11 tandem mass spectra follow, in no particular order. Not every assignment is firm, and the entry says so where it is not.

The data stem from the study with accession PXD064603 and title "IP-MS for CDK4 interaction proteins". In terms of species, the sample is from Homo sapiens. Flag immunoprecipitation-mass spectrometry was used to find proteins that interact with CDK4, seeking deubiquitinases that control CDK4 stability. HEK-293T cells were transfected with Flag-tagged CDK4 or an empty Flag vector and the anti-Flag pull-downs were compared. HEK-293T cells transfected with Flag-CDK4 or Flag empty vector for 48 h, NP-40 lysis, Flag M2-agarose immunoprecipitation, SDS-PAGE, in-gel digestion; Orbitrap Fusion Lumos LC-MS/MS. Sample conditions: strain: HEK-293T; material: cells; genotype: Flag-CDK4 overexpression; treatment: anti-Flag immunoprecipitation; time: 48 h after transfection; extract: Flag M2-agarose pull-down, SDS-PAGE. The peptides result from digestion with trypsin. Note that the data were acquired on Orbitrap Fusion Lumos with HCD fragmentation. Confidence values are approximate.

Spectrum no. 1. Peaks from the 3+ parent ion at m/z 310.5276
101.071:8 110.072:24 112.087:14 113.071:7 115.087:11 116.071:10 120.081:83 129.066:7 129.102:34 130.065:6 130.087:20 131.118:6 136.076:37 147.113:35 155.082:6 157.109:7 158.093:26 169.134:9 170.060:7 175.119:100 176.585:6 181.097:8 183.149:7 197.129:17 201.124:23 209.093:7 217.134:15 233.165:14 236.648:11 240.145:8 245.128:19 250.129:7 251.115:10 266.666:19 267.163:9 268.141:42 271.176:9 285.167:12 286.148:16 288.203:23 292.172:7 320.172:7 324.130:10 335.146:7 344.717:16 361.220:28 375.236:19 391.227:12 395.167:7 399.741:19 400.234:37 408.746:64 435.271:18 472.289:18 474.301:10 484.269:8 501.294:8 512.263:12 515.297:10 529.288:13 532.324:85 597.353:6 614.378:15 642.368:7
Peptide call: LQRPFLR
ID confidence: 99%
Error: +0.3 ppm | Observed mass: 928.561 Da | Order taken from the database: none
Explained peaks:
101.07	immonium Q
112.09	immonium R-NH3
120.08	immonium F
157.11	y1-H2O
158.09	y1-NH3
175.12	y1
217.13	int(PF-CO)
245.13	int(PF)
266.67	y4 2+
271.18	y2-NH3
285.17	int(QR)
288.20	y2
344.72	y5 2+
400.23	y6-NH3 2+
408.75	y6 2+
435.27	y3
515.30	y4-NH3
529.29	int(QRPF)
532.32	y4
614.38	a5
642.37	b5

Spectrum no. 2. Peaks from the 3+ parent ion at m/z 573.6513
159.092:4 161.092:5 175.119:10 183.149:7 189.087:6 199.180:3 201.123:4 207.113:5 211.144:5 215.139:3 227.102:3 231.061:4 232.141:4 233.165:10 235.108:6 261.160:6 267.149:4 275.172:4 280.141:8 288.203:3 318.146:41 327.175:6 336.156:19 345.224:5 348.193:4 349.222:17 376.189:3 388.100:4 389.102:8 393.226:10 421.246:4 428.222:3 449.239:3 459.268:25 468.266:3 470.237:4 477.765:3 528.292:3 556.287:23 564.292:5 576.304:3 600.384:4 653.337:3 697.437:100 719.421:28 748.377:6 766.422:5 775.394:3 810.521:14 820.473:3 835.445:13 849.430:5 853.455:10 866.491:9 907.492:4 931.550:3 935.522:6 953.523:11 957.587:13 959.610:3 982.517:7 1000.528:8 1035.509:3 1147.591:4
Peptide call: AAHIYPLSFFLNLGR
ID confidence: 99%
Error: +1.0 ppm | Observed mass: 1717.932 Da | Order taken from the database: A1-H3
Explained peaks:
175.12	y1
232.14	y2
280.14	b3
327.18	b6 2+
345.22	y3
348.19	int(LSF)
393.23	b4
459.27	y4
468.27	y8-H2O 2+
528.29	a5
556.29	b5
653.34	b6
719.42	y6
766.42	b7
835.45	b8-H2O
853.46	b8
866.49	y7
935.52	y8-H2O
953.52	y8
982.52	b9-H2O
1000.53	b9
1147.59	b10

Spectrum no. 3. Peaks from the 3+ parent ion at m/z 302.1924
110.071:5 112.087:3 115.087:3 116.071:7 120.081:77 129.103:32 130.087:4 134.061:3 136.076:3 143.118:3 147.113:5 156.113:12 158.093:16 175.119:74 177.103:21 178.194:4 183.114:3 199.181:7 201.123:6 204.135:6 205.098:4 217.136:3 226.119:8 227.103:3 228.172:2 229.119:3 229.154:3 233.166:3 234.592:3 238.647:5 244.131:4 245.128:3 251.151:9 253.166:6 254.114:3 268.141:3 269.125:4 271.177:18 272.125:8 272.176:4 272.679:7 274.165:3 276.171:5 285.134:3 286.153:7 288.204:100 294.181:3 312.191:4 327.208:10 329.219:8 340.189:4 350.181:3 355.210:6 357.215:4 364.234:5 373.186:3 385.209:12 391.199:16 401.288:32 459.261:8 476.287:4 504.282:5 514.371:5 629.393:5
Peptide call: FKDLILR
ID confidence: 99%
Error: +1.3 ppm | Observed mass: 903.555 Da | Order taken from the database: F1-K2
Explained peaks:
112.09	immonium R-NH3
120.08	immonium F
158.09	y1-NH3
175.12	y1
201.12	int(DL-CO)
229.12	int(DL)
244.13	b4-NH3 2+
271.18	y2-NH3
276.17	b2
288.20	y2
357.22	b6-NH3 2+
373.19	b3-H2O
391.20	b3
401.29	y3
476.29	a4
504.28	b4
514.37	y4
629.39	y5

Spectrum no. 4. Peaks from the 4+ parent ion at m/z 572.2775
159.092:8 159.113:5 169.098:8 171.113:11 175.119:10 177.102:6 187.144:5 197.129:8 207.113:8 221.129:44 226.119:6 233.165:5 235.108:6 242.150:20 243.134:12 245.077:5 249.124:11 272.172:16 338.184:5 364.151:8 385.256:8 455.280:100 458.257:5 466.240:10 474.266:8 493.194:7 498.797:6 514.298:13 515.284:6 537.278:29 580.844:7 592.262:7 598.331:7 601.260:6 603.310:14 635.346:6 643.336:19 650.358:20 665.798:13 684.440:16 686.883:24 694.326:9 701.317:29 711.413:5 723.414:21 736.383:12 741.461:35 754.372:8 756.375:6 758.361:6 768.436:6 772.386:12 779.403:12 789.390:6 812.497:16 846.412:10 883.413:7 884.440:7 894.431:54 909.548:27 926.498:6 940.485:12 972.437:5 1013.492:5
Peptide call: SIHSFM(ox)THPEFAIEEELPR
ID confidence: 99%
Error: +1.0 ppm | Observed mass: 2285.081 Da | Order taken from the database: S1-H3, S4-E10
Explained peaks:
175.12	y1
272.17	y2
338.18	b3
385.26	y3
514.30	y4
592.26	b10 2+
643.34	y5
665.80	b11 2+
701.32	b12 2+
754.37	y6-H2O
772.39	y6

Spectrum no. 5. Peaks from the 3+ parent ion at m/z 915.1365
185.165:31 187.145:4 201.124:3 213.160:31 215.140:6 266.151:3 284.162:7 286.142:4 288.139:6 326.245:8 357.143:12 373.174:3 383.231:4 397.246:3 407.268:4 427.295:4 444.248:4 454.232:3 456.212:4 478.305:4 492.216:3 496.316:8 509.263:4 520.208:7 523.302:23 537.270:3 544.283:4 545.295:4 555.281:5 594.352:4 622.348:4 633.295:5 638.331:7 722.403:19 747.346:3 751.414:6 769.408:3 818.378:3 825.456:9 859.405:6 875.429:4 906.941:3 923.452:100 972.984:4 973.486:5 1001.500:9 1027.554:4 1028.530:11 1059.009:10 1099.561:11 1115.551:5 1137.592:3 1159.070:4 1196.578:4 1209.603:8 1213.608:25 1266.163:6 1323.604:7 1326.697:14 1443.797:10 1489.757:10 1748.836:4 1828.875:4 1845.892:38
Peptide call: VILTSIDGVPGSDYINANYIDGYRK
ID confidence: 99%
Error: +0.4 ppm | Observed mass: 2742.388 Da | Order taken from the database: V1-I2, G11-D13, N18-Y19, G22-K25
Explained peaks:
185.17	a2
187.15	int(LT-CO)
201.12	int(SI)
213.16	b2
215.14	int(LT)
286.14	int(IDG)
326.25	b3
357.14	int(PGSD)
373.17	int(SIDG)
427.30	b4
496.32	b5-H2O
520.21	int(PGSDY)
523.30	y4
633.30	int(PGSDYI)
638.33	y5
751.41	y6
923.45	y16 2+
972.98	y17 2+
973.49	y17 2+ M+1
1001.50	y18 2+
1028.53	y8
1059.01	y19 2+
1099.56	y9
1115.55	y20 2+
1159.07	y21 2+
1196.58	y10-NH3
1209.60	y22 2+
1213.61	y10
1326.70	y11
1489.76	y12
1748.84	y15
1828.88	y16-NH3
1845.89	y16

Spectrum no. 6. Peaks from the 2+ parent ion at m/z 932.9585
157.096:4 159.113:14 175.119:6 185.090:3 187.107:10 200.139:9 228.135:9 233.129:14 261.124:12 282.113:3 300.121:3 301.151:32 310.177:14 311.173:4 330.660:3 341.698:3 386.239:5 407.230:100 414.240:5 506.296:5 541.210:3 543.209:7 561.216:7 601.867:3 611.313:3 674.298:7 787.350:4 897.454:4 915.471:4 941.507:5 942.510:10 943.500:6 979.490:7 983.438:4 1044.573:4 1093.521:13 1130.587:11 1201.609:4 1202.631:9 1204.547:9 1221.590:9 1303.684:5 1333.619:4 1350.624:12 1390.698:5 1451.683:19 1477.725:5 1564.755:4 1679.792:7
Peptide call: SVNLTEQNSNNSAVPYK
ID confidence: 99%
Error: +3.3 ppm | Observed mass: 1863.902 Da | Order taken from the database: S1-V2, S9-A13, Y16-K17
Explained peaks:
159.11	a2
187.11	b2
200.14	int(NL-CO)
228.14	int(NL)
233.13	int(PY-CO)
261.12	int(PY)
301.15	b3
310.18	y2
386.24	a4
407.23	y3
414.24	b4
506.30	y4
979.49	y9
1093.52	y10
1204.55	y11-NH3
1221.59	y11
1333.62	y12-NH3
1350.62	y12
1451.68	y13
1564.76	y14

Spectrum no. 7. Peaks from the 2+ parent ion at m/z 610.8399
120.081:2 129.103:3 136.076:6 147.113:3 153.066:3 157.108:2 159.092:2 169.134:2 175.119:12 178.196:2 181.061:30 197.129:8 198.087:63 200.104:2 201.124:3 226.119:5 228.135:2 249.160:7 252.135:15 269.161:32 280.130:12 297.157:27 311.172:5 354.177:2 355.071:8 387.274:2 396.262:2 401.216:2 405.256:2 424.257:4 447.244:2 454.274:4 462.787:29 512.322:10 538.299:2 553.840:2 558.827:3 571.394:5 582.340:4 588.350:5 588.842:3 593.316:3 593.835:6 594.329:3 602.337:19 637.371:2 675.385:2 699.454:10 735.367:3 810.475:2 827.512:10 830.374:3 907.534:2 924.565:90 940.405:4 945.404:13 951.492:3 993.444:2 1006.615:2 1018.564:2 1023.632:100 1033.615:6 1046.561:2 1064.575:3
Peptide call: RIFETVNSVR
ID confidence: 90%
Error: -1.7 ppm | Observed mass: 1219.665 Da | Order taken from the database: F3-E4, T5-V9
Explained peaks:
120.08	immonium F
157.11	y1-H2O
175.12	y1
675.39	y6
951.49	y8
1018.56	a9
1046.56	b9
1064.58	y9

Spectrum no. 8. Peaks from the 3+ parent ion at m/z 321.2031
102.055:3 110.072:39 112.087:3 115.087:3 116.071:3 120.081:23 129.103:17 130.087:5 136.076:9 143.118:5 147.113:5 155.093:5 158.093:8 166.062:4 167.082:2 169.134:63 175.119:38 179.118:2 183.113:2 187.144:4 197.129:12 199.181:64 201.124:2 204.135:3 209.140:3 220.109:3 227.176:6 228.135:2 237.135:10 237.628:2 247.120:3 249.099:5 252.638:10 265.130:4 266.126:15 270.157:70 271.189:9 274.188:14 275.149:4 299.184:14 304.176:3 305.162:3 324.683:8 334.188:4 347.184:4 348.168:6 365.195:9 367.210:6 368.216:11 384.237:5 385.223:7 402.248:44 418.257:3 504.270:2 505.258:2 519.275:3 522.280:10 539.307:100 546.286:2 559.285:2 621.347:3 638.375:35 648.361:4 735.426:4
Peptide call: LIPVHQVR
ID confidence: 99%
Error: +0.6 ppm | Observed mass: 960.587 Da | Order taken from the database: none
Explained peaks:
110.07	immonium H
112.09	immonium R-NH3
158.09	y1-NH3
169.13	int(PV-CO)
175.12	y1
197.13	int(PV)
199.18	a2
209.14	int(VH-CO)
227.18	b2
228.14	int(QV)
237.14	int(VH)
266.13	int(HQ)
270.16	y4 2+
274.19	y2
334.19	int(PVH)
365.20	int(VHQ)
368.22	y6 2+
384.24	y3-H2O
385.22	y3-NH3
402.25	y3
522.28	y4-NH3
539.31	y4
621.35	y5-NH3
638.38	y5
735.43	y6

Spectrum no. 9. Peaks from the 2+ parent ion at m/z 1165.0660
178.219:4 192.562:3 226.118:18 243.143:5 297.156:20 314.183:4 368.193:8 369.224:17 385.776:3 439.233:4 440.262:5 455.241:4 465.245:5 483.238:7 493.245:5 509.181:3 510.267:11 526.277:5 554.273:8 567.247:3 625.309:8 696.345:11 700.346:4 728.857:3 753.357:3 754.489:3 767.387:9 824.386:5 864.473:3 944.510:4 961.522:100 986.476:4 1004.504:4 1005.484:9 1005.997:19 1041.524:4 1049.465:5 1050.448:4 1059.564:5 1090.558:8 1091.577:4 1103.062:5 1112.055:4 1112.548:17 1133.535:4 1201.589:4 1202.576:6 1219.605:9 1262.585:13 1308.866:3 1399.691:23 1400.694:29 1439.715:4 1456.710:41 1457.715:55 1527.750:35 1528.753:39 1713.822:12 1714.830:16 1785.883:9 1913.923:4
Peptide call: no peptide assigned
Observed mass: 2328.117 Da

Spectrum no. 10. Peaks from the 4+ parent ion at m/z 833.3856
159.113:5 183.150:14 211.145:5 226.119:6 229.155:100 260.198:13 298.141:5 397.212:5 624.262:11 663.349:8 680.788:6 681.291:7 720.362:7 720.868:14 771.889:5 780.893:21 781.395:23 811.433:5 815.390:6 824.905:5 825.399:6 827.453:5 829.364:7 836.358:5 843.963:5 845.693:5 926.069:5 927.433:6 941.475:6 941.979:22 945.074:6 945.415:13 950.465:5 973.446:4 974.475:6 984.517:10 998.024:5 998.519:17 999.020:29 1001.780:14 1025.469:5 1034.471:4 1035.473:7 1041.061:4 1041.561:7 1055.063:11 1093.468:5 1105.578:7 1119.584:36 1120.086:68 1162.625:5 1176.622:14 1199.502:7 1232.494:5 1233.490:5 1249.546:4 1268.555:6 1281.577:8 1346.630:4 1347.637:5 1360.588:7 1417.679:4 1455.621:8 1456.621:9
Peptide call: no confident match
Observed mass: 3329.513 Da

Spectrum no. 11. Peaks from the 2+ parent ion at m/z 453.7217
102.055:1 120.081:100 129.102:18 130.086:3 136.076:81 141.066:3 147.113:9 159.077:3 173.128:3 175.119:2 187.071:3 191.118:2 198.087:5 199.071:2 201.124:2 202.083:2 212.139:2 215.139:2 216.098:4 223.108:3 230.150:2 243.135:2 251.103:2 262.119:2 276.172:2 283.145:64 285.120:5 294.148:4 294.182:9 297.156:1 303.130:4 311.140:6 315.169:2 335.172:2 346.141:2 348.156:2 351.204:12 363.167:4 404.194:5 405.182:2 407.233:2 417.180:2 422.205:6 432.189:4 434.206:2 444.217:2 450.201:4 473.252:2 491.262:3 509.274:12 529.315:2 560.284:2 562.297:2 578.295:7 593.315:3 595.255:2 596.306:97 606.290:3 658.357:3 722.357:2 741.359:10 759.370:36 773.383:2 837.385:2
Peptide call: FYSGTGFK
ID confidence: 90%
Error: +0.6 ppm | Observed mass: 905.429 Da | Order taken from the database: G4-T5
Explained peaks:
120.08	immonium F
129.10	y1-H2O
130.09	y1-NH3
136.08	immonium Y
141.07	int(GT-H2O)
147.11	y1
159.08	int(GT)
198.09	int(GTG-H2O)
216.10	int(GTG)
223.11	int(YS-CO)
251.10	int(YS)
276.17	y2-H2O
283.15	a2
294.18	y2
303.13	int(SGTG)
311.14	b2
351.20	y3
363.17	int(GTGF)
491.26	y5-H2O
509.27	y5
578.30	y6-H2O
595.26	b6-H2O
596.31	y6
741.36	y7-H2O
759.37	y7